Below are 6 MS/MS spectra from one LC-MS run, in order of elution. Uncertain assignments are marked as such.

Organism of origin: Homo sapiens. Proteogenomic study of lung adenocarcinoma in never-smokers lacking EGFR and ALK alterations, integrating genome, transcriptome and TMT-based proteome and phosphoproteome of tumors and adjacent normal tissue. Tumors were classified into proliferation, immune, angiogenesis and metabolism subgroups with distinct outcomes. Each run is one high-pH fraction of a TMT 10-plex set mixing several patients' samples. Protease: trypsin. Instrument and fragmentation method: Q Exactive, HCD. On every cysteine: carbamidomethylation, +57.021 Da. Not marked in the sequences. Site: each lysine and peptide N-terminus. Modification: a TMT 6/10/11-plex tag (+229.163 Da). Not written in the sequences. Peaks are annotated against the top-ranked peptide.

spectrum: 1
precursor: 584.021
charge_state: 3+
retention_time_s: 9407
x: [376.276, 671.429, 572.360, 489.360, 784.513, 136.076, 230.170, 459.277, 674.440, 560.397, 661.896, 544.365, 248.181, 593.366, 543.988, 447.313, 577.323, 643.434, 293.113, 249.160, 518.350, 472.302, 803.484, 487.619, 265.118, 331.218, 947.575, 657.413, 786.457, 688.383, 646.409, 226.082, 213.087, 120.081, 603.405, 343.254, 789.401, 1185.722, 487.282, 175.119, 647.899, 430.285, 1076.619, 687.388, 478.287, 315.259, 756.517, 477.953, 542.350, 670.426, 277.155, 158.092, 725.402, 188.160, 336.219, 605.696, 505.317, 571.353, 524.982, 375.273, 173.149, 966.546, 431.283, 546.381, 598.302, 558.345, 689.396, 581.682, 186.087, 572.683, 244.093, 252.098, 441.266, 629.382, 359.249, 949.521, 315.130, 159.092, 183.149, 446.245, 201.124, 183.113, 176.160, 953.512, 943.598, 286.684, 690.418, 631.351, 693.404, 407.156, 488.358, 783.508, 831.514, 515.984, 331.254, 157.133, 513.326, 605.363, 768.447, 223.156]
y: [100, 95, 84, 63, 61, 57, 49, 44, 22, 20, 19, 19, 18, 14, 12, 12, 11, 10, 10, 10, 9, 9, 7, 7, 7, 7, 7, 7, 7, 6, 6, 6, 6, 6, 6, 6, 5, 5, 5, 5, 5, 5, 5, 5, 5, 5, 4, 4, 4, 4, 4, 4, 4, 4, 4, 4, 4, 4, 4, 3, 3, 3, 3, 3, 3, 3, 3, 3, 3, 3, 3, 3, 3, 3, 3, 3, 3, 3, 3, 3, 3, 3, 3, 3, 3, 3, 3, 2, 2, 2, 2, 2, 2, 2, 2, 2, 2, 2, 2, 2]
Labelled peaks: y1 (376.276) | b4 (671.429) | b3 (572.360) | y2 (489.360) | b5 (784.513) | immonium Y (136.076) | cleaved tag (230.170) | b2 (459.277) | y4 (674.440) | y3 (560.397) | a3 (544.365) | a4 (643.434) | int. YE (293.113) | int. LY-CO (249.160) | y5 (803.484) | int. YE-CO (265.118) | b1 (331.218) | b6 (947.575) | y4-NH3 (657.413) | y5-NH3 (786.457) | int. EN-H2O (226.082) | b7 (1076.619) | a5 (756.517) | int. LY (277.155) | int. NA-CO (158.092) | y6 (966.546) | a2 (431.283) | int. NA (186.087) | int. EN (244.093) | b2-H2O (441.266) | y1-NH3 (359.249) | y6-NH3 (949.521) | int. ENA (315.130) | int. YEN (407.156)
ID: TQLVLYENALK (99%)
Formula: C75[13C]8H138N16[15N]2O22 | Explained intensity: 70% | Taxon: Homo sapiens | Order taken from the database: none

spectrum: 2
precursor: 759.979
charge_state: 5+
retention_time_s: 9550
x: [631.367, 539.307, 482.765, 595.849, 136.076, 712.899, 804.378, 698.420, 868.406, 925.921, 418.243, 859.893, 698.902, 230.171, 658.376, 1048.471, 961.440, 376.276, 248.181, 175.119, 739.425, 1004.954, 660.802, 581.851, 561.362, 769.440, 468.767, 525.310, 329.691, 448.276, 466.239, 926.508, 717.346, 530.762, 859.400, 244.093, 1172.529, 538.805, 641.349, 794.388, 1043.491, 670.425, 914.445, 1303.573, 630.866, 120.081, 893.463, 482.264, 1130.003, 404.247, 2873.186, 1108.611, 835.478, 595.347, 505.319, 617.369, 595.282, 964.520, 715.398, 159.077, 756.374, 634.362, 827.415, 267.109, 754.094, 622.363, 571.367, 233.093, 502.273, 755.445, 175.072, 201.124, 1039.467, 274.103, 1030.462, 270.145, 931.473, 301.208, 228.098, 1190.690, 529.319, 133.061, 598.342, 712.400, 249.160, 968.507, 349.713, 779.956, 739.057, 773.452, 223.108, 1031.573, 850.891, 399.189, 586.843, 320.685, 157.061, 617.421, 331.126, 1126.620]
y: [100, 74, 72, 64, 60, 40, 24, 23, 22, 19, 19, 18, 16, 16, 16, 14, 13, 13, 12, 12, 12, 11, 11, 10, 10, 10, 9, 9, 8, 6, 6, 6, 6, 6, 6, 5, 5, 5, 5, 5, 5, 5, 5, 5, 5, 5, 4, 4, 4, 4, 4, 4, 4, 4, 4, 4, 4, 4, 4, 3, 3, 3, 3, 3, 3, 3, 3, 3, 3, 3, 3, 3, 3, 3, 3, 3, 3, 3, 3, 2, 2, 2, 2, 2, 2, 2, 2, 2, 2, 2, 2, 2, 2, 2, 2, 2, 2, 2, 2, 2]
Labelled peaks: b9 2+ (631.367) | b7 2+ (539.307) | b6 2+ (482.765) | b8 2+ (595.849) | immonium Y (136.076) | b10 2+ (712.899) | y14 2+ (804.378) | b4 (698.420) | y15 2+ (868.406) | y16 2+ (925.921) | b5 2+ (418.243) | y15-NH3 2+ (859.893) | cleaved tag (230.171) | y5 (658.376) | y19 2+ (1048.471) | y17 2+ (961.440) | y1 (175.119) | y18 2+ (1004.954) | y11 2+ (660.802) | b3 (561.362) | b11 2+ (769.440) | y5 2+ (329.691) | b2 (448.276) | y8 2+ (466.239) | y12 2+ (717.346) | y9 2+ (530.762) | y15-H2O 2+ (859.400) | int. DQ (244.093) | y10-NH3 (1172.529) | y5-NH3 (641.349) | y9-NH3 (1043.491) | a4 (670.425) | y8-NH3 (914.445) | immonium F (120.081) | y20 2+ (1130.003) | b5 (835.478) | y10 2+ (595.282) | b6 (964.520) | int. SA (159.077) | prec-H2O 5+ (756.374) | y7-NH3 (827.415) | int. HE (267.109) | b9-H2O 2+ (622.363) | int. SS (175.072) | int. SL (201.124) | y19-H2O 2+ (1039.467) | int. SAD (274.103) | y8 (931.473) | b1 (301.208) | b8 (1190.690) | b4 2+ (349.713) | b8-H2O 2+ (586.843) | int. SS-H2O (157.061) | int. DQS (331.126)
ID: AFIHHELLAYLYSSADQSSLMEESADQAQRR (99%)
Formula: C162[13C]4H256N45[15N]O54S | Explained intensity: 79% | Taxon: Homo sapiens | Order taken from the database: S24-D26, Q27-R30

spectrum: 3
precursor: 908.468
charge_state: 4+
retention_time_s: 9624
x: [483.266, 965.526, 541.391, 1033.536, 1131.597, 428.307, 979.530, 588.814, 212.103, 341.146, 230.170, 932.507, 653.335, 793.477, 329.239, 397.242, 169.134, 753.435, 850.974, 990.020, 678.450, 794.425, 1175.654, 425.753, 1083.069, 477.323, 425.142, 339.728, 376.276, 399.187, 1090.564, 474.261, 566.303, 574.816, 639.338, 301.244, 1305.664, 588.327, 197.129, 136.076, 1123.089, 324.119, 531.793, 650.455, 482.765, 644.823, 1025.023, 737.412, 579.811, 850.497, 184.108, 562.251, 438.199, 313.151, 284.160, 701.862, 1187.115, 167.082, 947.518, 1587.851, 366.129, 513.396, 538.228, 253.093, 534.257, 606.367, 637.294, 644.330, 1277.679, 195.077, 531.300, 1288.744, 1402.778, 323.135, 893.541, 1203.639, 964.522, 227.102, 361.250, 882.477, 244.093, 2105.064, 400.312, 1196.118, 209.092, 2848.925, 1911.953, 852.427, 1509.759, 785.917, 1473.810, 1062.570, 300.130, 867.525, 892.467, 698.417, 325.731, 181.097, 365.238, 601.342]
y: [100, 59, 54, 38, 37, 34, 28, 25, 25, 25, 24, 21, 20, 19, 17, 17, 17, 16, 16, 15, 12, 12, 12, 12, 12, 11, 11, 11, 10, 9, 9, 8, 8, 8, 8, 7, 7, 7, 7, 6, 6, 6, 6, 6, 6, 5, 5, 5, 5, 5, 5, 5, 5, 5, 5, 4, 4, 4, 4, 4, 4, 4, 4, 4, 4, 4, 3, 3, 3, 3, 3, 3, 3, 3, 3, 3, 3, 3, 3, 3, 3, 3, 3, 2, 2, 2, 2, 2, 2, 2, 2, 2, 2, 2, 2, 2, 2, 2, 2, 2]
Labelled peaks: b7 2+ (483.266) | b7 (965.526) | b3 (541.391) | b2 (428.307) | y6 (979.530) | b9 2+ (588.814) | int. PN (212.103) | int. PNE (341.146) | cleaved tag (230.170) | b10 2+ (653.335) | b5 (793.477) | b1 (329.239) | b5 2+ (397.242) | int. PV-CO (169.134) | y4 (753.435) | b4 (678.450) | y8-CH4SO (1175.654) | b6 2+ (425.753) | y2 (477.323) | int. HDGD (425.142) | b4 2+ (339.728) | y1 (376.276) | int. PVSD (399.187) | b7-H2O 2+ (474.261) | a1 (301.244) | b10 (1305.664) | int. PV (197.129) | immonium Y (136.076) | b8 2+ (531.793) | a4 (650.455) | b10-NH3 2+ (644.823) | b9-H2O 2+ (579.811) | b6 (850.497) | int. PN-CO (184.108) | int. PVSDY (562.251) | int. PNEP (438.199) | int. PVS (284.160) | b11 2+ (701.862) | b7-H2O (947.518) | y12-CH4SO (1587.851) | int. SDY (366.129) | a3 (513.396) | int. HD (253.093) | y3 (606.367) | b10-H2O 2+ (644.330) | y9-CH4SO (1288.744) | y10-CH4SO (1402.778) | int. PNE-H2O (323.135) | int. EP (227.102) | y5 (882.477) | int. NE (244.093) | a2 (400.312) | int. EP-H2O (209.092) | b14 2+ (852.427) | y11-CH4SO (1473.810) | b8 (1062.570) | int. NAN (300.130) | prec-CH4SO 4+ (892.467)
ID: VVLHDGDPNEPVSDYINANIIM(+15.99)PEFETK (99%)
Formula: C156[13C]8H254N36[15N]2O52S | Explained intensity: 71% | Taxon: Homo sapiens | Order taken from the database: V12-D14, Y15-M22

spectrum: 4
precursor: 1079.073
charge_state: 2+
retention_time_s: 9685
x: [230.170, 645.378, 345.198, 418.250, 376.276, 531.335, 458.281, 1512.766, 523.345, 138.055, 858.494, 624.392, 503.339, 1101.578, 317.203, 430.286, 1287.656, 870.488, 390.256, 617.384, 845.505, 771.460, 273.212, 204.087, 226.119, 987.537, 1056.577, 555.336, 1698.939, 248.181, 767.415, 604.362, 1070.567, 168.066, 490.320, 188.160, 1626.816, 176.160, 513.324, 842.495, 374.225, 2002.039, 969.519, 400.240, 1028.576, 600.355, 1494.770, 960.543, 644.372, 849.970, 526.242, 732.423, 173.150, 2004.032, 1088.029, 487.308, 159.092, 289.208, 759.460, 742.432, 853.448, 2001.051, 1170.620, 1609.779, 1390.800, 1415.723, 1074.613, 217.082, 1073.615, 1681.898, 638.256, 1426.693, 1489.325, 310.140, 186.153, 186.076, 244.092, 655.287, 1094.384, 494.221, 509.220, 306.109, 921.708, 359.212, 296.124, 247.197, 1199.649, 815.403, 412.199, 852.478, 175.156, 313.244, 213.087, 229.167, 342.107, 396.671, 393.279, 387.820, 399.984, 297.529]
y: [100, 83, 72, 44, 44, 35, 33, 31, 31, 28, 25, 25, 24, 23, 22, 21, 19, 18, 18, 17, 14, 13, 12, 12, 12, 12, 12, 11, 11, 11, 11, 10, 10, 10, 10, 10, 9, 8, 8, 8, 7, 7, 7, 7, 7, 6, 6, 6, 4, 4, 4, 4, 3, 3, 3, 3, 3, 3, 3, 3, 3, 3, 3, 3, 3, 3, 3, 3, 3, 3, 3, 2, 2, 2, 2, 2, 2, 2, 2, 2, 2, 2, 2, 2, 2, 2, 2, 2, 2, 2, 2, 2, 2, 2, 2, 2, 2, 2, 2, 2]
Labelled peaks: cleaved tag (230.170) | b4 (645.378) | b2 (418.250) | y1 (376.276) | b3 (531.335) | y10 (1512.766) | y2 (523.345) | y5 (858.494) | y3 (624.392) | a3 (503.339) | y7 (1101.578) | b1 (317.203) | y8 (1287.656) | b6 (870.488) | a2 (390.256) | a4 (617.384) | y4 (771.460) | int. PQ (226.119) | y6 (987.537) | b7 (1056.577) | prec-NH3 2+ (1070.567) | y11 (1626.816) | b3-H2O (513.324) | a6 (842.495) | y6-H2O (969.519) | b2-H2O (400.240) | a7 (1028.576) | y10-H2O (1494.770) | int. NPQW (526.242) | immonium W (159.092) | a1 (289.208) | b5 (742.432) | b8 (1170.620) | y11-NH3 (1609.779) | y9 (1415.723) | int. ES (217.082) | int. NE (244.092) | int. PQWNE (655.287) | int. PQW (412.199) | b6-H2O (852.478)
ID: STLNPQWNESFTFK (99%)
Formula: C94[13C]8H151N21[15N]2O28 | Explained intensity: 63% | Taxon: Homo sapiens | Order taken from the database: none

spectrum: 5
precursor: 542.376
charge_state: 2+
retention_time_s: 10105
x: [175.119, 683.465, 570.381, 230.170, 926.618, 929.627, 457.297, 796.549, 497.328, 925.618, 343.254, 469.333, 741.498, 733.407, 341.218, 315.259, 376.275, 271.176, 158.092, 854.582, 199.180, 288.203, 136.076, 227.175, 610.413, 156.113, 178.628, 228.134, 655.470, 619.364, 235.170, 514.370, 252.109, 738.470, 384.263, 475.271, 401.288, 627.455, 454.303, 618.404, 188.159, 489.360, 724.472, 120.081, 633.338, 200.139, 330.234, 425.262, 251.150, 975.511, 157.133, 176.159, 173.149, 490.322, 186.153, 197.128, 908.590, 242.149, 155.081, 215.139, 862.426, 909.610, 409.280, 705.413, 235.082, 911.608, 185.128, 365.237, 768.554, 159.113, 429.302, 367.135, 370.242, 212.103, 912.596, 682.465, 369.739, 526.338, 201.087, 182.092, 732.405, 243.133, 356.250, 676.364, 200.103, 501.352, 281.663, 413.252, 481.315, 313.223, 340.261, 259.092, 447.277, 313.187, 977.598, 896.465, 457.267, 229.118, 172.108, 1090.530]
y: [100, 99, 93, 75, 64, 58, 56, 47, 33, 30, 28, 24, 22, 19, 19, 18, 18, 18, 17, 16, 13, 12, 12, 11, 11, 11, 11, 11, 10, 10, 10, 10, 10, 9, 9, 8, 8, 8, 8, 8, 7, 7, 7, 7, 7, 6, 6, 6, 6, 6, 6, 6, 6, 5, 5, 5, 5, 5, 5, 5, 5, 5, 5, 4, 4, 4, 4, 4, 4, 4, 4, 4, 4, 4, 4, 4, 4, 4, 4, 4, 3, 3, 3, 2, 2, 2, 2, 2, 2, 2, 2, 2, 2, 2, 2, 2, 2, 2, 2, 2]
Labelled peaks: y1 (175.119) | b4 (683.465) | b3 (570.381) | cleaved tag (230.170) | b2 (457.297) | b5 (796.549) | b1 (343.254) | y6 (741.498) | int. NLI (341.218) | a1 (315.259) | y2-NH3 (271.176) | y1-NH3 (158.092) | int. LI-CO (199.180) | y2 (288.203) | int. LI (227.175) | int. NL (228.134) | a4 (655.470) | y4 (514.370) | y3-NH3 (384.263) | y3 (401.288) | y5 (627.455) | int. NLIL (454.303) | y6-NH3 (724.472) | int. NL-CO (200.139) | a5 (768.554) | a2 (429.302) | int. LIL (340.261)
ID: LNLILIR (50%); alternatively LNLLLLR (50%)
The sequence fits with Ile and with Leu.

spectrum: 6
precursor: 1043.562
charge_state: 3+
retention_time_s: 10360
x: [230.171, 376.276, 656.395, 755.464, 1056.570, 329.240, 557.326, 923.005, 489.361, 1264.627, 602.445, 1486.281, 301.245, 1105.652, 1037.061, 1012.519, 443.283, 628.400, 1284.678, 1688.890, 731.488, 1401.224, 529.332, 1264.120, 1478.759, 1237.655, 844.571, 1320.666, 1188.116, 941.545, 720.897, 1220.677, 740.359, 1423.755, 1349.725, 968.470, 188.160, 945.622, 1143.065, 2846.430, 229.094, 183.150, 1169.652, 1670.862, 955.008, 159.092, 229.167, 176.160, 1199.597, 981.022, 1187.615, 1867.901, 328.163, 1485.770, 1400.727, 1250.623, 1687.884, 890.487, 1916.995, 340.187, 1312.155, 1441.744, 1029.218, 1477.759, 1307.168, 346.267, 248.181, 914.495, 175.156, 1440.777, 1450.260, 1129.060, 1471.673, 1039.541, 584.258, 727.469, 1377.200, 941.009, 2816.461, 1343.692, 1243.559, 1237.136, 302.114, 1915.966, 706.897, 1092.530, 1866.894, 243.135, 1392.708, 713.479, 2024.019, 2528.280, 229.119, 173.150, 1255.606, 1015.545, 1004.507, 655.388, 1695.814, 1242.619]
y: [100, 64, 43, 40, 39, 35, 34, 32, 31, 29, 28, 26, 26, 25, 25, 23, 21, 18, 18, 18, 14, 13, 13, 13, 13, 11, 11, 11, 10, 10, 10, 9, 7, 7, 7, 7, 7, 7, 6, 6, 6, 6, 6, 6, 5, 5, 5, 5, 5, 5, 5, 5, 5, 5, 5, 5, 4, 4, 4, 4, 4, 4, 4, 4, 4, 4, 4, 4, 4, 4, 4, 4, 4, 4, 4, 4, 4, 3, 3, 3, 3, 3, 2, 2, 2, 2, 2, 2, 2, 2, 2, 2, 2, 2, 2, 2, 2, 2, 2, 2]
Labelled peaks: cleaved tag (230.171) | y1 (376.276) | b4 (656.395) | b5 (755.464) | b7 (1056.570) | b1 (329.240) | b3 (557.326) | y13 2+ (923.005) | y2 (489.361) | b19 2+ isotope (1264.627) | y3 (602.445) | a1 (301.245) | y7 (1105.652) | y15 2+ (1037.061) | b15 2+ (1012.519) | b2 (443.283) | a4 (628.400) | b9 (1284.678) | y12 (1688.890) | y4 (731.488) | y21 2+ isotope (1401.224) | a3 (529.332) | b19 2+ (1264.120) | y10 (1478.759) | y5 (844.571) | b20 2+ (1320.666) | y17 2+ isotope (1188.116) | b6 (941.545) | b10 2+ (720.897) | y8 (1220.677) | b10-NH3 (1423.755) | y9 (1349.725) | y6 (945.622) | b17 2+ (1143.065) | int. NN (229.094) | b8 (1169.652) | b14 2+ (955.008) | immonium W (159.092) | b18 2+ (1199.597) | y17 2+ (1187.615) | int. NNV (328.163) | y21 2+ (1400.727) | b13 2+ (890.487) | int. PLE (340.187) | b20-NH3 2+ (1312.155) | y13-NH3 2+ (914.495) | b10 (1440.777) | b7-NH3 (1039.541) | int. PLEED (584.258) | a5 (727.469) | b21 2+ (1377.200) | y20 2+ (1343.692) | int. WD (302.114) | b16 2+ (1092.530) | int. LE (243.135) | y4-H2O (713.479) | b15 (2024.019) | int. DL (229.119) | b19-NH3 2+ (1255.606)
ID: VNNVVWDLDRPLEEDCTLELLK (99%)
Formula: C133[13C]8H228N32[15N]2O43S | Explained intensity: 83% | Taxon: Homo sapiens | Order taken from the database: P11-L12